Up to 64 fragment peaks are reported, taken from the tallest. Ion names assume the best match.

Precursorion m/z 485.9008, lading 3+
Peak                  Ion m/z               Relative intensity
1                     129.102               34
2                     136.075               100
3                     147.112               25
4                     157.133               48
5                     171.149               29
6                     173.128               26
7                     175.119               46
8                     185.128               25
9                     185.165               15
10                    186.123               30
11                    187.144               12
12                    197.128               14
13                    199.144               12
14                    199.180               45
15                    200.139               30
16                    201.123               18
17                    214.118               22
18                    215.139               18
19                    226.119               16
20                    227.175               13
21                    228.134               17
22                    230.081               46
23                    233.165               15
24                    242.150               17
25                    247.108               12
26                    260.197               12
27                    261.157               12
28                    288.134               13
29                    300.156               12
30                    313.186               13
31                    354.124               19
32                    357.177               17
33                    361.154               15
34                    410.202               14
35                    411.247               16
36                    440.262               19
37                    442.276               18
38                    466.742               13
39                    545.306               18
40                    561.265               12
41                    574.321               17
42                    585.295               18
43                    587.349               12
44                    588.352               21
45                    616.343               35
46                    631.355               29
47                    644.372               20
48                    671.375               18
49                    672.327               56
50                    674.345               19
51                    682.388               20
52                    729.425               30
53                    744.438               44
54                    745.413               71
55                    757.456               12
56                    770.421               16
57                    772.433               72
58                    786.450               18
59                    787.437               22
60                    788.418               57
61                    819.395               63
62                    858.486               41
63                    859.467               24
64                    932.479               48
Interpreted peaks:
imm. Y	136.075
y1	175.119
b2-CH4SO	247.108
b3-CH4SO	361.154
y6²⁺	410.202
y3	411.247
y7²⁺	466.742
y4	585.295
y5	672.327
y6	819.395
y7	932.479
Candidate peptides: {"YM[+15.9949]NVLFSC[+71.0371]HVR": "very likely, 90%"}
Precursor error: +0.5 ppm; Explained intensity: 24%; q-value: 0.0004; Protein match: Unconventional myosin-Id (MYO1D, O94832); Residues whose order the peaks leave open: Y1-V4, H9-V10

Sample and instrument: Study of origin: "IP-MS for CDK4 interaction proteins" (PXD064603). Source species: Homo sapiens. Experimental condition: strain: HEK-293T; material: cells; genotype: Flag empty vector; treatment: anti-Flag immunoprecipitation; time: 48 h after transfection; extract: Flag M2-agarose pull-down, SDS-PAGE. Proteins were digested with trypsin. The spectra come from Orbitrap Fusion Lumos, and fragmentation was by HCD.